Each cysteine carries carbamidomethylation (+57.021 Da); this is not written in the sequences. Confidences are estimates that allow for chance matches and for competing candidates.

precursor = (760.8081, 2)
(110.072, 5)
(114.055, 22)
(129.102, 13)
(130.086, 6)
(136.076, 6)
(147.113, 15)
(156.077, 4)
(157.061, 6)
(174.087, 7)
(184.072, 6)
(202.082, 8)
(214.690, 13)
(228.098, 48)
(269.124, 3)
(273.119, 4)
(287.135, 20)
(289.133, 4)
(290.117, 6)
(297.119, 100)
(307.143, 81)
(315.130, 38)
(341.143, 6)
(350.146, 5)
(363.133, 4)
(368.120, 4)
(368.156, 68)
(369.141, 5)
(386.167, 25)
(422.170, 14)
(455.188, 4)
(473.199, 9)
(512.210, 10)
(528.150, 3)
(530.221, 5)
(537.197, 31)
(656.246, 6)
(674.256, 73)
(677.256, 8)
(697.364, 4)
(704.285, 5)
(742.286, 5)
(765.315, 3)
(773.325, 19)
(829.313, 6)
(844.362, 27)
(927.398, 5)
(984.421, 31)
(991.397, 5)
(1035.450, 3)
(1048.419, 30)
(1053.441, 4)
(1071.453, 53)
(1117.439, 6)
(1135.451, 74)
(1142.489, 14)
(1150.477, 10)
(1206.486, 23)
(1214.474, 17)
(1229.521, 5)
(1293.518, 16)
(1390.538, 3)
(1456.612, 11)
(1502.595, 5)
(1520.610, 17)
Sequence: [+42.0106]-ANSASGM[+15.9949]AVHDDCK [99%]
Modifications: acetylation on the N-terminus and oxidation on M7
Chemical formula: C58H93N19O25S2
Theoretical neutral mass: 1519.6031 Da
Precursor mass error: -1.0 ppm
Matched intensity: 93%
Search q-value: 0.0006
Precursor neutral mass: 1519.602 Da
Annotation: 297.119 -> b3-18, 307.143 -> y2, 1135.451 -> y10, 674.256 -> y5, 368.156 -> b4-18, 1071.453 -> y10-64, 228.098 -> b2, 315.130 -> b3, 984.421 -> b10, 537.197 -> y4, 1048.419 -> y9, 844.362 -> y7, 386.167 -> b4, 1206.486 -> y11, 114.055 -> b1, 287.135 -> a3, 773.325 -> y6, 1214.474 -> b12, 1520.610 -> parent, 1293.518 -> y12, 147.113 -> y1, 422.170 -> y3, 1142.489 -> y11-64, 129.102 -> y1-18, 512.210 -> b6-18, 1150.477 -> b12-64, 473.199 -> b5, 677.256 -> b7, 202.082 -> int NS, 174.087 -> int NS-28, 1117.439 -> y10-18, 130.086 -> y1-17, 290.117 -> y2-17, 656.246 -> y5-18, 184.072 -> int NS-18, 369.141 -> b4-17, 1229.521 -> y12-64, 530.221 -> b6, 927.398 -> y8-64, 991.397 -> y8, 110.072 -> immonium H, 704.285 -> y13^2+, 455.188 -> b5-18, 363.133 -> int ASGM[+15.9949], 368.120 -> int HDD, 273.119 -> int NSA, 289.133 -> y2-18, 1390.538 -> y13-17, 1035.450 -> b11-64, 528.150 -> int HDDC

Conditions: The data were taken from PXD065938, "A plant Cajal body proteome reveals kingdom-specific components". Species: Nicotiana benthamiana. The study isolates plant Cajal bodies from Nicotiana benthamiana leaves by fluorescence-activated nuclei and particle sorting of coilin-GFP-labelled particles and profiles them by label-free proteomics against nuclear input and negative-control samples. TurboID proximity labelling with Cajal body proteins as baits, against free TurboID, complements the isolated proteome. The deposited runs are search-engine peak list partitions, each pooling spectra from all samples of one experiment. Recorded for this sample: material: leaf; extract: streptavidin-enriched biotinylated proteins; treatment: biotin labelling; method: Q Exactive HF, top7; pooled peak list. Cleaved with trypsin. Where isotope peaks gave a fragment's charge, it was converted to its singly charged m/z.